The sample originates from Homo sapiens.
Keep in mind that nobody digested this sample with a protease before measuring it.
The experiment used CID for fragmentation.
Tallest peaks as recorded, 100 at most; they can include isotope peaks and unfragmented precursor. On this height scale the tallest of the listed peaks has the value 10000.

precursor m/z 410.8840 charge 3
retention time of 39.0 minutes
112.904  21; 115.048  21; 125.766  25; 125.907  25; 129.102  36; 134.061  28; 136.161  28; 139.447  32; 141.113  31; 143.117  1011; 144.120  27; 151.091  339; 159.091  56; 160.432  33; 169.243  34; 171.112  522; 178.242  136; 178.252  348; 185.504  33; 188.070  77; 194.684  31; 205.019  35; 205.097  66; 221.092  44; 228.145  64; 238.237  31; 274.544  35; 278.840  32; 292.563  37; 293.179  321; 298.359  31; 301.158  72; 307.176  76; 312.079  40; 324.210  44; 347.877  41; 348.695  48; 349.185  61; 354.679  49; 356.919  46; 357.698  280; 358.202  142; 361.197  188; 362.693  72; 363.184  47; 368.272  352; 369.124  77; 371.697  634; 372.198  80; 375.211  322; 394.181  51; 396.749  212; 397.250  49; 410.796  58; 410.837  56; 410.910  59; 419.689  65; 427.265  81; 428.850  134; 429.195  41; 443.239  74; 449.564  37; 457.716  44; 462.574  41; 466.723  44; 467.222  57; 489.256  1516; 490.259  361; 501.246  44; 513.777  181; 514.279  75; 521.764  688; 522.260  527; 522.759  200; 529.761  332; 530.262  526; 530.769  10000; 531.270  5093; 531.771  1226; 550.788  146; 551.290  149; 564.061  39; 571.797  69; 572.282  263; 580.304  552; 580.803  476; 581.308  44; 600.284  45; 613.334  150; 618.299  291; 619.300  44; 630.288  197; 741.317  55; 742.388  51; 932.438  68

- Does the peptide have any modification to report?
  No modifications to list.

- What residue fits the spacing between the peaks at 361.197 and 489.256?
  The interval measures 128.059 and matches glutamine (Q), residue mass 128.059.

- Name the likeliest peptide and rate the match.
  AVKQWEQRW
Chance of being right: 99%

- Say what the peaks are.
  y1+ = 205.10; y2+ = 361.20; y3+ = 489.26; y4+ = 618.30; y6+ = 932.44; y6++ = 466.72; y7++ = 530.77; y8++ = 580.30; b2+ = 171.11; b4+ = 427.27; b5++ = 307.18; b6+ = 742.39; b6++ = 371.70; b8++ = 513.78; y4-H2O+ = 600.28; y5-NH3++ = 394.18; y6-H2O++ = 457.72; y7-H2O++ = 521.76; b6-H2O++ = 362.69; b6-NH3++ = 363.18; a2+ = 143.12; int KQW = 443.24; int KQWE = 572.28; immonium W = 159.09; a2+ isotope = 144.12; b6++ isotope = 372.20; y3+ isotope = 490.26; b8++ isotope = 514.28; y7++ isotope = 531.27; y7++ 2nd isotope = 531.77; y8++ isotope = 580.80; y8++ 2nd isotope = 581.31; y4+ isotope = 619.30